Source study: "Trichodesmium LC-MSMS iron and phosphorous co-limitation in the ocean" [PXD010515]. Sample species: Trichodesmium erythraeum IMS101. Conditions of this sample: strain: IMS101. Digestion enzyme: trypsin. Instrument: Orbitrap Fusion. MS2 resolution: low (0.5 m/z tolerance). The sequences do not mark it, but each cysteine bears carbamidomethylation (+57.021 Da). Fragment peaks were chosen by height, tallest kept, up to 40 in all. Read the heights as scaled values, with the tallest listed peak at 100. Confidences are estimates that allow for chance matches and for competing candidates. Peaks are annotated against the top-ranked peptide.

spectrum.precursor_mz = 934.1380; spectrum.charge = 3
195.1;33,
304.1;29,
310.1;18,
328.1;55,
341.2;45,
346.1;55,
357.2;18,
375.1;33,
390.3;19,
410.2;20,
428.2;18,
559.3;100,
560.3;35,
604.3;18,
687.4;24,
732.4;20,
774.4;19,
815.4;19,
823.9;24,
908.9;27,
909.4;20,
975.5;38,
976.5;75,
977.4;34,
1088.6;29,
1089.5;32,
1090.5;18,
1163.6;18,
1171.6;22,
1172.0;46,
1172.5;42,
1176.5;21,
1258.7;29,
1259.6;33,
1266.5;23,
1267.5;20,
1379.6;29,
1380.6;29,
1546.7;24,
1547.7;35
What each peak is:
375.1,y3 +LSR
559.3,y5 +PS
687.4,y6 +K
815.4,y7 +Q
975.5,y8 +C
1088.6,y9 +I
1258.7,y11 +GL
1546.7,y13 +CQ
823.9,y14++ +V
908.9,y16++ +GL
1172.0,y21++
346.1,b3 +ETD
357.2,y3-H2O
328.1,b3-H2O
560.3,y5 M+1
Call: ETDLPENSVGLVCQGLICQKPSLSR - 99%
Modified residues: only the fixed ones | Elemental formula: C117H198N34O41S2 | Calculated mass: 2799.3895 Da | Intensity explained: 45% | Protein match: Spermatogenesis-associated protein 20-like TRX domain-containing protein (Tery_0863, Q117Q5) | Protein positions: 654-678 | Precursor neutral mass: 2799.392 Da | Order not fixed by the main ion series: E1-D3, P5-V9, G10-L11, C13-Q14, G15-L16, P21-S22, L23-R25